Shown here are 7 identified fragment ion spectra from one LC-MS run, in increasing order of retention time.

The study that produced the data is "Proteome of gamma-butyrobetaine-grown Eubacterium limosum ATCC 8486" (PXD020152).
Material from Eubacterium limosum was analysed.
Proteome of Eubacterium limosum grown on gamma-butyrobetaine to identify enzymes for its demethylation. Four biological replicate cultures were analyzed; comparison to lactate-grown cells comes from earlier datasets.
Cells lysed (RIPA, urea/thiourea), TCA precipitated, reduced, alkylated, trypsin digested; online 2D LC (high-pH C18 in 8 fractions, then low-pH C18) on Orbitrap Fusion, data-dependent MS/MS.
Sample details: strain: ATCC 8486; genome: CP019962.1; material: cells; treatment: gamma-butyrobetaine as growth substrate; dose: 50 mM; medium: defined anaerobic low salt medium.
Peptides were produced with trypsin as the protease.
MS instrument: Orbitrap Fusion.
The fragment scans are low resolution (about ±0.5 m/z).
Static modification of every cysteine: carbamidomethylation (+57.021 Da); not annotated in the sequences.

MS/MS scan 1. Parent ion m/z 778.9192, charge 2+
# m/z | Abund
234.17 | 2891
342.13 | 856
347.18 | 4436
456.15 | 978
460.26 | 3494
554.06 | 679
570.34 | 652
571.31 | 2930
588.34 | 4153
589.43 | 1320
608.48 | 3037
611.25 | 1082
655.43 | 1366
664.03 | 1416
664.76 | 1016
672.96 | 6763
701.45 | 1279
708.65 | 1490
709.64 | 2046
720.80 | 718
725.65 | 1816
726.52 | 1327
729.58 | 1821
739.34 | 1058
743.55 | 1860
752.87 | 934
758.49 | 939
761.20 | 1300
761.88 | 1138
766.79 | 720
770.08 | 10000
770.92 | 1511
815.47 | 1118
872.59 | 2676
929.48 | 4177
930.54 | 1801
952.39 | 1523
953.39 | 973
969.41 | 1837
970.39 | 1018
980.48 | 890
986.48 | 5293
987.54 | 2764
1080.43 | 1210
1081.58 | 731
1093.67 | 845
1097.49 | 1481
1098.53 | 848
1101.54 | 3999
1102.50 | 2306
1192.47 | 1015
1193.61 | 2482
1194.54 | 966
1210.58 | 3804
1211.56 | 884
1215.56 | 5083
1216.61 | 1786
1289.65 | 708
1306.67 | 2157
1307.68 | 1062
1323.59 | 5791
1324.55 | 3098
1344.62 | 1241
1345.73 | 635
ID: VLENN(deam)GGGNIQIISK (confidence 0.98)
Precursor error: +2.1 ppm; Precursor neutral mass: 1555.824 Da
Identified fragments: 234.17 y2+, 342.13 b3+, 347.18 y3+, 456.15 b4+, 460.26 y4+, 554.06 b5-NH3+, 570.34 y5-H2O+, 571.31 b5+ or y5-NH3+, 588.34 y5+, 589.43 y5+ 13C, 608.48 y12++, 611.25 b6-NH3+, 672.96 y13++, 701.45 y6+, 729.58 y14++, 770.08 precursor-H2O++, 815.47 y7+, 872.59 y8+, 929.48 y9+, 930.54 y9+ 13C, 952.39 b10-NH3+, 953.39 b10-NH3+ 13C, 969.41 b10+, 970.39 b10+ 13C, 986.48 y10+, 987.54 y10+ 13C, 1080.43 b11-NH3+, 1081.58 b11-NH3+ 13C, 1097.49 b11+, 1098.53 b11+ 13C, 1101.54 y11+, 1102.50 y11+ 13C, 1192.47 b12-H2O+, 1193.61 b12-NH3+, 1194.54 b12-NH3+ 13C, 1210.58 b12+, 1211.56 b12+ 13C, 1215.56 y12+, 1216.61 y12+ 13C, 1306.67 b13-NH3+, 1307.68 b13-NH3+ 13C, 1323.59 b13+, 1324.55 b13+ 13C, 1344.62 y13+, 1345.73 y13+ 13C

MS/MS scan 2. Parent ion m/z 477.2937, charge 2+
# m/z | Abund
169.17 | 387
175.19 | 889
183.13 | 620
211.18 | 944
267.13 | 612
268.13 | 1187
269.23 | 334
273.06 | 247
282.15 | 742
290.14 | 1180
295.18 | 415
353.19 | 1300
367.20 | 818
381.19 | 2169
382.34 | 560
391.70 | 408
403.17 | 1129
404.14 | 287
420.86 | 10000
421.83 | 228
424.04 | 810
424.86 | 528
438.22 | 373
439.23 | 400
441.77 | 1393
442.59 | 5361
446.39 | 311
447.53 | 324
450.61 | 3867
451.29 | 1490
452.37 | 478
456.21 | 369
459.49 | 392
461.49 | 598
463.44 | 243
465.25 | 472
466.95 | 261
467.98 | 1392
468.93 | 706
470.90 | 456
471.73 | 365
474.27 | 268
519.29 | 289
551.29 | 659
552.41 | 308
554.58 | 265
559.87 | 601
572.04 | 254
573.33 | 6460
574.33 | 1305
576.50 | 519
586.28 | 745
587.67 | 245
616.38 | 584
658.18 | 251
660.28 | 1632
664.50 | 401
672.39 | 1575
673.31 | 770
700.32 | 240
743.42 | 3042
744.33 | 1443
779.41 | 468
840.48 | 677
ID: LPAVVAIN(deam)R (confidence 0.99)
Precursor error: +2.4 ppm; Precursor neutral mass: 952.573 Da
Identified fragments: 175.19 y1+, 183.13 a2+, 211.18 b2+, 282.15 b3+, 290.14 y2+, 381.19 b4+, 382.34 b4+ 13C, 403.17 y3+, 404.14 y3+ 13C, 420.86 y8++, 456.21 y4-H2O+, 474.27 y4+, 551.29 b6+, 552.41 b6+ 13C, 573.33 y5+, 574.33 y5+ 13C, 664.50 b7+, 672.39 y6+, 673.31 y6+ 13C, 743.42 y7+, 744.33 y7+ 13C, 779.41 b8+, 840.48 y8+

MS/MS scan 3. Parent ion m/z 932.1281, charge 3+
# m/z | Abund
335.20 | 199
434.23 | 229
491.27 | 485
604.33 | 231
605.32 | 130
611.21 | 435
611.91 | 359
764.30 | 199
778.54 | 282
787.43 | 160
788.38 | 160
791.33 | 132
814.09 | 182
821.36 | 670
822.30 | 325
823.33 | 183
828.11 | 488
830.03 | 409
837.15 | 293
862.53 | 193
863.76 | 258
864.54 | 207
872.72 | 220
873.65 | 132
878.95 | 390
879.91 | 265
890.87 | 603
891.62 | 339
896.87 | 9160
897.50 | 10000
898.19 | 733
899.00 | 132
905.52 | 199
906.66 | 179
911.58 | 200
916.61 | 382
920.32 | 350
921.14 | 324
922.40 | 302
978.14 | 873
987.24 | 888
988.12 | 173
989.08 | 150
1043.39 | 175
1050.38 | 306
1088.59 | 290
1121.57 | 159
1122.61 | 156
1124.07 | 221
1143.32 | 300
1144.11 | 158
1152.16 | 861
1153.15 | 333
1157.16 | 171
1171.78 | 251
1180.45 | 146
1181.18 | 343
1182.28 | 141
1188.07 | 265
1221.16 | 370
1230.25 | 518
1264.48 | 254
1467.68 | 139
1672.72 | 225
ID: LMEEVETQGLKDVTVAQTGCIGVCR at M+1 (confidence 0.90)
Precursor neutral mass: 2793.362 Da (M+1 peak)
Identified fragments: 434.23 y3+, 491.27 y4+, 604.33 y5+, 778.54 b14-H2O++, 821.36 y7+, 822.30 y7+ 13C, 837.15 b15++, 872.72 b16++, 922.40 y8+, 978.14 b18-H2O++, 987.24 b18++, 1050.38 y9+, 1152.16 b21++, 1221.16 b23-H2O++, 1230.25 b23++, 1672.72 b15+

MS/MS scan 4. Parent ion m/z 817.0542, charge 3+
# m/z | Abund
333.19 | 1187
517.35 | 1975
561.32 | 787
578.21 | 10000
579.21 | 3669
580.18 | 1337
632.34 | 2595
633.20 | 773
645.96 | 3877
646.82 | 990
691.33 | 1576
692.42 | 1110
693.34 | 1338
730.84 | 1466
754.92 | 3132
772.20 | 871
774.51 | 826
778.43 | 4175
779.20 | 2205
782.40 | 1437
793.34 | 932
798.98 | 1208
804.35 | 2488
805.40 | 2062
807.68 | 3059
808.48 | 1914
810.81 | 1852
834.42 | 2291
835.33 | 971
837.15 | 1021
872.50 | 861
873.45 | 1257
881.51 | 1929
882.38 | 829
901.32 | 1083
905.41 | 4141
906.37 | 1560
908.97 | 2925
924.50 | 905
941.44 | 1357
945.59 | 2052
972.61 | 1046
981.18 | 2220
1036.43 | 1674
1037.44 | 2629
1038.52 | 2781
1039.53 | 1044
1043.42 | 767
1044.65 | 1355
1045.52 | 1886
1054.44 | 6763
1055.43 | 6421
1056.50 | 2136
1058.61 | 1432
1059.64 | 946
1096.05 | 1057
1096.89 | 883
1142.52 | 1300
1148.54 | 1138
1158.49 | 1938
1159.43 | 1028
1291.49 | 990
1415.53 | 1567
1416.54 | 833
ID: DAADDAKDVAADAADKASDAIDSVK at M+1 (confidence 0.99)
Precursor neutral mass: 2448.141 Da (M+1 peak)
Identified fragments: 333.19 y3+, 517.35 y10++, 561.32 y5+, 632.34 y6+, 633.20 y6+ 13C, 645.96 y13++, 754.92 y23+++, 772.20 b16++, 774.51 y16++, 778.43 y24+++, 798.98 b17-H2O++, 807.68 b17++, 810.81 precursor-H2O+++, 834.42 y8+, 835.33 y8+ 13C, 881.51 y18++, 901.32 b9+, 905.41 y9+, 906.37 y9+ 13C, 908.97 b19++, 945.59 y19++, 981.18 y20++, 1038.52 y21++, 1043.42 b11+, 1058.61 b22++, 1096.05 y22++, 1142.52 b24-H2O++, 1148.54 y11+, 1158.49 b12+, 1159.43 b12+ 13C, 1415.53 b15+, 1416.54 b15+ 13C

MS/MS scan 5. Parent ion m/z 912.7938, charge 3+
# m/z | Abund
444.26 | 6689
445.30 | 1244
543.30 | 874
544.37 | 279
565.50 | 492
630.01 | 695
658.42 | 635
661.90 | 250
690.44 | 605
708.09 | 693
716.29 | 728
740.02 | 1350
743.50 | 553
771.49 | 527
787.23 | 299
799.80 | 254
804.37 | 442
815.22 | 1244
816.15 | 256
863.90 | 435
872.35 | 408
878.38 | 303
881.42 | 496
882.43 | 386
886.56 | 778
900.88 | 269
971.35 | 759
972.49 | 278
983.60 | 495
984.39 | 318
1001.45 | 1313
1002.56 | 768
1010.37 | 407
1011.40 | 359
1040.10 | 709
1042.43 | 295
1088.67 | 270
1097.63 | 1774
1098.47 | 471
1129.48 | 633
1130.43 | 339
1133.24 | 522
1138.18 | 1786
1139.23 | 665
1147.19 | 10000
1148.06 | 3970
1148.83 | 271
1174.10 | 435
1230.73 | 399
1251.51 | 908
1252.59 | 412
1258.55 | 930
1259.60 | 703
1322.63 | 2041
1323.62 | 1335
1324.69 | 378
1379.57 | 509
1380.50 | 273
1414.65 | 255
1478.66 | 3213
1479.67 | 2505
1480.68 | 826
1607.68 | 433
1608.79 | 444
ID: YILYDGGVEQLAGVEQN(deam)DLDVPVTK (confidence 0.98)
Precursor error: +2.0 ppm; Precursor neutral mass: 2735.360 Da
Identified fragments: 444.26 y4+, 445.30 y4+ 13C, 543.30 y5+, 544.37 y5+ 13C, 658.42 y6+, 661.90 b12++, 690.44 b13++, 740.02 b14++, 743.50 y14++, 771.49 y7+, 799.80 y15++, 804.37 b15++, 863.90 y16++, 881.42 b8+, 886.56 y8+, 1001.45 y9+, 1002.56 y9+ 13C, 1010.37 b9+, 1040.10 b19++, 1097.63 b20++, 1129.48 y10+, 1130.43 y10+ 13C, 1138.18 b21-H2O++, 1147.19 b21++, 1174.10 y22++, 1230.73 y23++, 1251.51 b11+, 1252.59 b11+ 13C, 1258.55 y11+, 1259.60 y11+ 13C, 1322.63 b12+, 1323.62 b12+ 13C, 1379.57 b13+, 1380.50 b13+ 13C, 1414.65 y13+, 1478.66 b14+, 1479.67 b14+ 13C, 1607.68 b15+, 1608.79 b15+ 13C

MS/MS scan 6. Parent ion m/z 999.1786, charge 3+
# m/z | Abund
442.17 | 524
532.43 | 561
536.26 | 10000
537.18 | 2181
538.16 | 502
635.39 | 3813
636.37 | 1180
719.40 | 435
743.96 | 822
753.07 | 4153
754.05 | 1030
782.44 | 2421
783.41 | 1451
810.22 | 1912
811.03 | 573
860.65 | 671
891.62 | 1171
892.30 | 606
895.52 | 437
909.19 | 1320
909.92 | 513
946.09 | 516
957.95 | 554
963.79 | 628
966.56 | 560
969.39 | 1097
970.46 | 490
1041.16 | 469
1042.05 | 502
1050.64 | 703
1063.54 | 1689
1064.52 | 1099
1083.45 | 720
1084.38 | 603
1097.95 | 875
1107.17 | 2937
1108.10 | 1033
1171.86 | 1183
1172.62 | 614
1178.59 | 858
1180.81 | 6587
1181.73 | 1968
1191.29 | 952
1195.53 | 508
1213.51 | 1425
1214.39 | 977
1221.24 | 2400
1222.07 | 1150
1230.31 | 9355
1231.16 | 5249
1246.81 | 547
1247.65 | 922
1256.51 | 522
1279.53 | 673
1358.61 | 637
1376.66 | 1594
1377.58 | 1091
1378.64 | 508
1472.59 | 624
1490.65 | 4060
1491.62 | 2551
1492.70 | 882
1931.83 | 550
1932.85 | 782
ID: TVGILN(deam)GIDETVYNPQTDPALFVPYTR at M+1 (confidence 0.90)
Precursor neutral mass: 2994.514 Da (M+1 peak)
Identified fragments: 532.43 y9++, 536.26 y4+, 537.18 y4+ 13C, 635.39 y5+, 636.37 y5+ 13C, 743.96 y13-H2O++, 753.07 y13++, 782.44 y6+, 783.41 y6+ 13C, 810.22 y14++, 891.62 y15++, 895.52 y7+, 909.19 b17++, 1050.64 b20++, 1063.54 y9+, 1064.52 y9+ 13C, 1097.95 b21-H2O++, 1107.17 b21++, 1171.86 b22-H2O++, 1178.59 y10+, 1180.81 b22++, 1195.53 b12-H2O+, 1213.51 b12+, 1214.39 b12+ 13C, 1221.24 b23-H2O++, 1230.31 b23++, 1256.51 y22++, 1279.53 y11+, 1358.61 b13-H2O+, 1376.66 b13+, 1377.58 b13+ 13C, 1472.59 b14-H2O+, 1490.65 b14+, 1491.62 b14+ 13C, 1931.83 b18+, 1932.85 b18+ 13C

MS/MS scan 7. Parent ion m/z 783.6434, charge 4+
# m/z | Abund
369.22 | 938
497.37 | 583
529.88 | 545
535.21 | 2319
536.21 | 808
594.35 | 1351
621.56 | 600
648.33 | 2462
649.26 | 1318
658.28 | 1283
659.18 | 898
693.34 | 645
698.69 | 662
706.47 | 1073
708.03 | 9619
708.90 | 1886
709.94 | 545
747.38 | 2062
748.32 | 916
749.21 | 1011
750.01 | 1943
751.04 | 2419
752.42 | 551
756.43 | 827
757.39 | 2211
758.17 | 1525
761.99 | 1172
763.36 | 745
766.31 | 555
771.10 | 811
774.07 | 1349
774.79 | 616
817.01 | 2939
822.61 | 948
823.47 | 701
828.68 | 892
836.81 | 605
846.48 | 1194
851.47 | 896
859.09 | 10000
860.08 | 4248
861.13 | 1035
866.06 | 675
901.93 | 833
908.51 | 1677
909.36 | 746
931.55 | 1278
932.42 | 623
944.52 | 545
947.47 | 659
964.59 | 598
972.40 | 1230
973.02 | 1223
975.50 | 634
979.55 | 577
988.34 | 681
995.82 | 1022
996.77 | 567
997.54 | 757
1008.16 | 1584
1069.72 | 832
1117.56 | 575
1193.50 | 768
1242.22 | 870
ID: VGVIGAGTM(ox)GSGIAQVFASTDGYEVVLCDIK at M+1 (confidence 0.90)
Precursor neutral mass: 3130.544 Da (M+1 peak)
Identified fragments: 369.22 b4+, 497.37 b6+, 535.21 y4+, 536.21 y4+ 13C, 648.33 y5+, 649.26 y5+ 13C, 658.28 b15++, 706.47 y12++, 708.03 b16++, 747.38 y6+, 748.32 y6+ 13C, 750.01 y13++, 817.01 b18++, 846.48 y7+, 851.47 b19-H2O++, 859.09 y15++, 901.93 b20-H2O++, 908.51 y16++, 972.40 y17++, 975.50 y8+, 1008.16 y18++, 1069.72 b23-H2O++, 1242.22 b26++